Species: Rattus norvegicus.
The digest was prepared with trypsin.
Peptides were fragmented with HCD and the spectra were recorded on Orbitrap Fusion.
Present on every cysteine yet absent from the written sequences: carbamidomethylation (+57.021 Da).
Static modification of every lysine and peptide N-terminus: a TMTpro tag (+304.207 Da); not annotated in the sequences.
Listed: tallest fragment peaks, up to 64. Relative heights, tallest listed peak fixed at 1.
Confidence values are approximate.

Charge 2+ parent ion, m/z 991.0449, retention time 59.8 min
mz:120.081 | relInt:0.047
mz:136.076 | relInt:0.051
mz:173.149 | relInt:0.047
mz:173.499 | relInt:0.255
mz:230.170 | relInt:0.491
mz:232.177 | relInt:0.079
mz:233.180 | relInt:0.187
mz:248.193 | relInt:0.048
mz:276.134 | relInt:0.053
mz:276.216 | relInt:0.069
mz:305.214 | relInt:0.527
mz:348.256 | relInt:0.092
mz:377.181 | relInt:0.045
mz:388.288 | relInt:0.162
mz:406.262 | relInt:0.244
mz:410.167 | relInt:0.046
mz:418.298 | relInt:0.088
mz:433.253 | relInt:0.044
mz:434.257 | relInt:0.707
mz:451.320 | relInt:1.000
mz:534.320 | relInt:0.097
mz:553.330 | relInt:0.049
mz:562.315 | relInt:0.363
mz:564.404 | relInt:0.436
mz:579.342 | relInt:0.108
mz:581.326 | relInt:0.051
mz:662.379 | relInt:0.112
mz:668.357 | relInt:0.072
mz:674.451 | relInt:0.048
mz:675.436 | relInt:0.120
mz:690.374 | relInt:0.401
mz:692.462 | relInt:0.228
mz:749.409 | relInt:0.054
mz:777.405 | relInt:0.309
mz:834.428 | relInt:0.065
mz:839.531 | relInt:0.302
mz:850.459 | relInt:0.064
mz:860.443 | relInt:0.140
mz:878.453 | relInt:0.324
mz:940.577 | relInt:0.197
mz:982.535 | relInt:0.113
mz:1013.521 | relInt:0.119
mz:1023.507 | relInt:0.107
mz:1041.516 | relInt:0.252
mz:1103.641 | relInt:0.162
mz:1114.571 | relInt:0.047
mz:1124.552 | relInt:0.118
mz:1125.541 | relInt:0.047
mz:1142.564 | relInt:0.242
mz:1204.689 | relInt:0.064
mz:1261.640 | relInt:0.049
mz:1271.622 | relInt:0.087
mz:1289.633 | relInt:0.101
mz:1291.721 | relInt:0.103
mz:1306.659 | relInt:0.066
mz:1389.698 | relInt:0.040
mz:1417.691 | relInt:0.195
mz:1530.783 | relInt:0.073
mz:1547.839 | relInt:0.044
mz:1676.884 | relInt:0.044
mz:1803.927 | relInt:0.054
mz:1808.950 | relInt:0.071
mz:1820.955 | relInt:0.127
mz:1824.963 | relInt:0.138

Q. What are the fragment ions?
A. 451.320 y1 | 564.404 y2 | 692.462 y3 | 839.531 y4 | 940.577 y5 | 1103.641 y6 | 1204.689 y7 | 1291.721 y8 | 1547.839 y10 | 434.257 b1 | 562.315 b2 | 690.374 b3 | 777.405 b4 | 878.453 b5 | 1041.516 b6 | 1142.564 b7 | 1289.633 b8 | 1417.691 b9 | 1530.783 b10 | 674.451 y3-H2O | 675.436 y3-NH3 | 860.443 b5-H2O | 1023.507 b6-H2O | 1124.552 b7-H2O | 1125.541 b7-NH3 | 1271.622 b8-H2O | 406.262 a1 | 534.320 a2 | 662.379 a3 | 749.409 a4 | 850.459 a5 | 1013.521 a6 | 1114.571 a7 | 1261.640 a8 | 1389.698 a9 | 982.535 precursor-NH3²⁺ | 276.134 internal FQ | 377.181 internal TFQ | 120.081 Imm-F | 136.076 Imm-Y | 305.214 cleaved tag

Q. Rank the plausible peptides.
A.
  EQQSTYTFQLK (confident, 99%)